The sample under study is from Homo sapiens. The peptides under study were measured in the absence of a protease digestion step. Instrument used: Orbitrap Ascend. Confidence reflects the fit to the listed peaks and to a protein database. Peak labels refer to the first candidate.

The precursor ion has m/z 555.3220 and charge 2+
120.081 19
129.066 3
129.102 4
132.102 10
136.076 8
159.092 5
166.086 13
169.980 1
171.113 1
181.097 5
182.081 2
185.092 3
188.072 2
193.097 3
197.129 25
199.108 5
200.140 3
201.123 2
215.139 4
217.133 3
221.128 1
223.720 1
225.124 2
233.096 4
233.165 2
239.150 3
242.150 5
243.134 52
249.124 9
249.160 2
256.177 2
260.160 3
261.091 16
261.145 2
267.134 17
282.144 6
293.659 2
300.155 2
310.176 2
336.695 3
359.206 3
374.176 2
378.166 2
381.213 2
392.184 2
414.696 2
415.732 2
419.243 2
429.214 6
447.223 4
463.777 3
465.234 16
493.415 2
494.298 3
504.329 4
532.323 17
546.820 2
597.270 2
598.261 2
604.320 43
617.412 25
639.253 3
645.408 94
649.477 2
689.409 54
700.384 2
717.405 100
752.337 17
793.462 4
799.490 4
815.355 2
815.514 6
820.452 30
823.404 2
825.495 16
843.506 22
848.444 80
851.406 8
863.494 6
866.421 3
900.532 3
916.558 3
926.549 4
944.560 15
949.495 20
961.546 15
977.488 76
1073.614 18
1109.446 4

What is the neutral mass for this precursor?
Take the m/z, subtract 1.00728, multiply what remains by 2, and you get 1108.629 Da.

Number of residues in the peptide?
It contains 9 residues.

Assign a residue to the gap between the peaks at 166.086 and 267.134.
The spacing of 101.048 matches threonine (T), whose residue mass is 101.048.

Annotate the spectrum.
immonium F 120.081, immonium Y 136.076, y1 166.086, y2-H2O 249.124, y2 267.134, PTT-H2O internal 282.144, PTT internal 300.155, b3 419.243, y4-H2O 447.223, b8-H2O++ 463.777, y4 465.234, a4 504.329, b4 532.323, a5 617.412, b5 645.408, a7 815.514, b7-H2O 825.495, b7 843.506, a8 916.558, b8-H2O 926.549, b8 944.560

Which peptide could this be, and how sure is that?
RYVIIPTTF [98%]

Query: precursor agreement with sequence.
The m/z should be 555.3213 in theory, so the error is +1.2 ppm.

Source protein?
Calpain-5 (CAPN5, O15484), residues 467 to 475.

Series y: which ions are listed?
y1, y2 and y4.

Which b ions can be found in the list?
b3, b4, b5, b7 and b8.